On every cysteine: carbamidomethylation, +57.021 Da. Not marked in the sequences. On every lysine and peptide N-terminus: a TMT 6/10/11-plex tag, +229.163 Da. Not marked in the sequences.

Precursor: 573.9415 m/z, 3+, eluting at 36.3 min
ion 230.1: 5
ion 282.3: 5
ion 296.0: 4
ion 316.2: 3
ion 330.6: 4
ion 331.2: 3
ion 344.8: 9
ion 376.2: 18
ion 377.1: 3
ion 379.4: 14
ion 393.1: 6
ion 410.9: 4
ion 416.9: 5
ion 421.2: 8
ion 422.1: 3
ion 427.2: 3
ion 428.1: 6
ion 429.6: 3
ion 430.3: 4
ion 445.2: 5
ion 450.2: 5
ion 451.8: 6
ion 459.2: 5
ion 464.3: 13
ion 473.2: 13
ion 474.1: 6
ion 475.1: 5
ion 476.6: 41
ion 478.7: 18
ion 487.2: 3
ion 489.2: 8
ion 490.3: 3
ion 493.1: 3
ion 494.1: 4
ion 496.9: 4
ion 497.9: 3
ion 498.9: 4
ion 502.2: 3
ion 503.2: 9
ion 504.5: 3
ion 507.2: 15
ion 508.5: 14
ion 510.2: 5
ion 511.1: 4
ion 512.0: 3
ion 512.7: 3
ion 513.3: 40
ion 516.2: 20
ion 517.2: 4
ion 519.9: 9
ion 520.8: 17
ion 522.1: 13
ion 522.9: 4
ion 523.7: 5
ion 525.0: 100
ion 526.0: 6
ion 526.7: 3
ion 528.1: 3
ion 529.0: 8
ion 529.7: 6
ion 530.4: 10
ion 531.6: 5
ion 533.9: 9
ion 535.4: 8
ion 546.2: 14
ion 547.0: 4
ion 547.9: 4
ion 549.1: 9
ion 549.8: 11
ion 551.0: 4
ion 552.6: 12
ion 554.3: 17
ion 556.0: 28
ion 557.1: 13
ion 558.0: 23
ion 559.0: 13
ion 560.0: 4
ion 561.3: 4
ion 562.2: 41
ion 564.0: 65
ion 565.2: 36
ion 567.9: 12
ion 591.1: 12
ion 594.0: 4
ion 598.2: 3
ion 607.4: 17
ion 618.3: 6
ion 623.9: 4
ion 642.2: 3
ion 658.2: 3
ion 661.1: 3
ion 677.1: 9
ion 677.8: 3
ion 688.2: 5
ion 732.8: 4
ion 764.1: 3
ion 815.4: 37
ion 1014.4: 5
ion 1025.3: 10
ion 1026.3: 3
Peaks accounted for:
376.2,y3
377.1,y3 M+1
473.2,b9-H3PO4++
478.7,b8++
494.1,b2
507.2,y4
513.3,b9-H2O++
546.2,y5-H2O
547.0,y5-H2O M+1
564.0,y5
591.1,b3
607.4,b11++
677.1,y6
688.2,b4
Call: S(+79.97)PPPPGGGSLGMNSR (almost certain)
Precursor mass error: +0.7 ppm; Matched intensity: 23%; Cleavages seen: 8 of 14; From protein: Myocyte-specific enhancer factor 2A (Mef2a, Q60929); Protein's organism: Mus musculus; Order taken from the database: S1-P2, P5-G8, N13-R15

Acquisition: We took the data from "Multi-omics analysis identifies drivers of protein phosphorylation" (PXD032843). The sample was obtained from Mus musculus. Conditions of this sample: strain: Collaborative Cross strains (mixed in multiplex); material: liver; treatment: fasted 6 hours; extract: Fe-NTA phosphopeptide enrichment; multiplexed samples: male and female mice of 58 Collaborative Cross strains plus pooled reference. Protease used: trypsin. The data were collected using CID fragmentation. Fragment masses are of low resolution, good to about 0.5 m/z.